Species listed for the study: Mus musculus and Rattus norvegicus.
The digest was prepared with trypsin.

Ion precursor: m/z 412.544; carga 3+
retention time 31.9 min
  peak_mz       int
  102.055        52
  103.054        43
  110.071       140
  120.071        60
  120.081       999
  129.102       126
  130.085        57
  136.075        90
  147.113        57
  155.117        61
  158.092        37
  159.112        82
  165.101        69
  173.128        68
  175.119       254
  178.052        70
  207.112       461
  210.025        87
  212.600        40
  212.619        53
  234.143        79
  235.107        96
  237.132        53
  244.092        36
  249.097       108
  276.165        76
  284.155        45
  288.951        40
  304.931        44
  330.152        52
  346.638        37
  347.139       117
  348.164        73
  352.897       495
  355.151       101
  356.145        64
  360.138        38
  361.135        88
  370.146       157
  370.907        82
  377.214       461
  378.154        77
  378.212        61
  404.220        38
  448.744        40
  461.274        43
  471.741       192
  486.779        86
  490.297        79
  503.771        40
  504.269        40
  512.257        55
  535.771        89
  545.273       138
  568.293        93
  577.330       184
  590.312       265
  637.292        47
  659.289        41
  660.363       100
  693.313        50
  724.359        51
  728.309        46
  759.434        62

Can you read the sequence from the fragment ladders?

The precursor has m/z 412.544 and charge 3+, which gives a neutral mass of 1234.610 Da.

y series read C-terminus first; origin at water plus a proton (19.018):
y1 175.119: +156.101 = R
y2 276.165: +101.046 = T
y3 377.214: +101.049 = T
y4 490.297: +113.083 = L/I
y5 577.330: +87.033 = S
y6 724.359: +147.029 = M(+15.99)
From the last y ion to the intact peptide (MH+): 511.26 = a stretch that the mass alone does not identify

For the b series, read from the N-terminus and start from a proton (1.007):
b ion 512.257: +511.250 = a stretch that the mass alone does not identify
b ion 659.289: +147.032 = M(+15.99)

Together the steps give [gap 511.250]M[+15.9949]SLTTR, with each open stretch written as its mass. Any L could be I.

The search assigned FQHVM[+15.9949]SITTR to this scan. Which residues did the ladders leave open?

FQHV accounts for the 511.250 gap (calc. 511.254).
Its calculated mass is 1234.613 Da, and the precursor gives 1234.610.

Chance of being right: 99%
Peak labels: [(120.081, "imm. F"), (377.214, "y_3"), (175.119, "y_1"), (577.330, "y_5"), (110.071, "imm. H"), (660.363, "y_6-CH4SO"), (535.771, "y_9-H2O 2+"), (490.297, "y_4"), (276.165, "y_2"), (348.164, "internal M[+15.9949]SI"), (759.434, "y_7-CH4SO"), (378.212, "y_3 isotope"), (512.257, "b_4"), (330.152, "b_5 2+"), (724.359, "y_6"), (728.309, "b_6-H2O"), (659.289, "b_5"), (158.092, "y_1-NH3")]